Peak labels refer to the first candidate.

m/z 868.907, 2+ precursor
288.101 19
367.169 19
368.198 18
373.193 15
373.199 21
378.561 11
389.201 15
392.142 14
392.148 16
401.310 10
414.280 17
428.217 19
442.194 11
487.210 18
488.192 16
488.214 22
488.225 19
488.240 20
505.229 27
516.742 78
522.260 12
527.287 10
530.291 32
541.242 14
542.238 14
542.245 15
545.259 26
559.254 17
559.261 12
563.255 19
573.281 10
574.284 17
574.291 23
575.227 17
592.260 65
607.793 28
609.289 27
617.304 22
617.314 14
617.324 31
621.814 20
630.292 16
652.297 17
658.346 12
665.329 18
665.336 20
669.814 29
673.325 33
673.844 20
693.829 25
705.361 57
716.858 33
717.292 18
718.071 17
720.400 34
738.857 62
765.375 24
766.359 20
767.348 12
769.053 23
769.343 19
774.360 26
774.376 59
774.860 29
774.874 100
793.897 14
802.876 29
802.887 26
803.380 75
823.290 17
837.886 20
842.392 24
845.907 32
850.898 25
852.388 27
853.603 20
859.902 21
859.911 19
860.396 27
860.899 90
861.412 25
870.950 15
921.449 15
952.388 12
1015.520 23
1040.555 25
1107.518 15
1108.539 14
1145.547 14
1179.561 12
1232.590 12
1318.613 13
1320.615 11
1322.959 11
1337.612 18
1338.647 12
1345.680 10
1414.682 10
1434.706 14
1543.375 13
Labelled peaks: 392.142 = y4 | 505.229 = y5 +L | 592.260 = y6 +S | 1107.518 = y10 | 288.101 = b2 +[Acetyl]-MN | 488.214 = b4 +LS | 559.254 = b5 +A | 630.292 = b6 +A | 767.348 = b7 +H | 516.742 = b9(2+) +HQ | 1145.547 = b10 +I | 573.281 = b10(2+) | 1232.590 = b11 +S | 1345.680 = b12 +L | 673.325 = b12(2+) | 716.858 = b13(2+) +S | 774.360 = b14(2+) +D | 802.876 = b15(2+) +G | 487.210 = y5-H2O | 488.192 = y5-NH3 | 575.227 = y6-NH3 | 545.259 = y10-H2O(2+) | 1318.613 = y13-H2O | 541.242 = b5-H2O | 542.238 = b5-NH3 | 607.793 = b11-H2O(2+) | 1414.682 = b13-H2O | 765.375 = b14-H2O(2+) | 373.193 = a3 | 859.902 = p-H2O(2+) | 860.396 = p-NH3(2+) | 774.860 = b14(2+) iso1
Leading candidate: [Acetyl]-MNLSAAHHQISLSDGN, probability 0.99
Modified residues: acetylation on the N-terminus | Monoisotopic mass: 1735.7948 Da | Bond coverage: 12 of 15 | From protein: Aldo-keto reductase family 1 member D1 (Akr1d1, Q8VCX1) | Protein's organism: Mus musculus | Order taken from the database: M1-N2, L3-S4, H8-Q9

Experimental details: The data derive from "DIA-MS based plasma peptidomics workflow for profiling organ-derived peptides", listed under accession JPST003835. Source organism: Mus musculus. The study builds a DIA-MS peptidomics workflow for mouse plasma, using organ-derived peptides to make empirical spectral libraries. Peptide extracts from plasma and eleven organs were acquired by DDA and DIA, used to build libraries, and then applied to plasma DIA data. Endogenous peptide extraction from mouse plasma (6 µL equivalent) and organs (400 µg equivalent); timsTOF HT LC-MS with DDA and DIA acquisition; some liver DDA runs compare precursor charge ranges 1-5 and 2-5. The sample: material: liver; extract: endogenous peptide extract. Prep note: protease digestion skipped. Spectrometer: timsTOF HT.